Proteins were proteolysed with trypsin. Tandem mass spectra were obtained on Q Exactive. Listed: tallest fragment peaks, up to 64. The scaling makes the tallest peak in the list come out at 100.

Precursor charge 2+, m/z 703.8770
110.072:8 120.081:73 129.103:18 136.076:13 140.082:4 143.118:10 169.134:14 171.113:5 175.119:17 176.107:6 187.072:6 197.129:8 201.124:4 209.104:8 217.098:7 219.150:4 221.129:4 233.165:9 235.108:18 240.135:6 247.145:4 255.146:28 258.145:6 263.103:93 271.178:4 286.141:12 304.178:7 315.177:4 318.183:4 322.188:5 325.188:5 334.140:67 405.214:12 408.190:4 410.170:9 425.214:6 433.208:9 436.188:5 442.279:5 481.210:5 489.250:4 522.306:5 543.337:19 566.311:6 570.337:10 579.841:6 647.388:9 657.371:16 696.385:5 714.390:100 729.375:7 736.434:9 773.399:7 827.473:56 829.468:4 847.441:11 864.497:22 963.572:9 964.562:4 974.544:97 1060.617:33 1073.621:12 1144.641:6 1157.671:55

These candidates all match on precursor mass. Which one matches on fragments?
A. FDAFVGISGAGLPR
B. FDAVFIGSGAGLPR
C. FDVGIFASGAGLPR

B, which is FDAVFIGSGAGLPR. Matched b and y ions: 10 for A, 12 for B and 6 for C.

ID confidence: 99%
Peak annotations: imm F 120.081, int. AV-CO 143.118, int. AV 171.113, y1 175.119, int. DA 187.072, int. VF-CO 219.150, a2 235.108, int. IGS-H2O 240.135, int. VF 247.145, y2-NH3 255.146, int. IGS 258.145, b2 263.103, int. DAV 286.141, int. AVF 318.183, b3 334.140, a4 405.214, b4 433.208, y4 442.279, y6 570.337, y7 657.371, y8-H2O 696.385, y8 714.390, y9 827.473, y10 974.544, y11 1073.621, y12 1144.641
Apparently also in the isolation window: FTPPVQTLYALR [z=2] - y4 522.306, y6 736.434, y7 864.497, y9 1060.617, y10 1157.671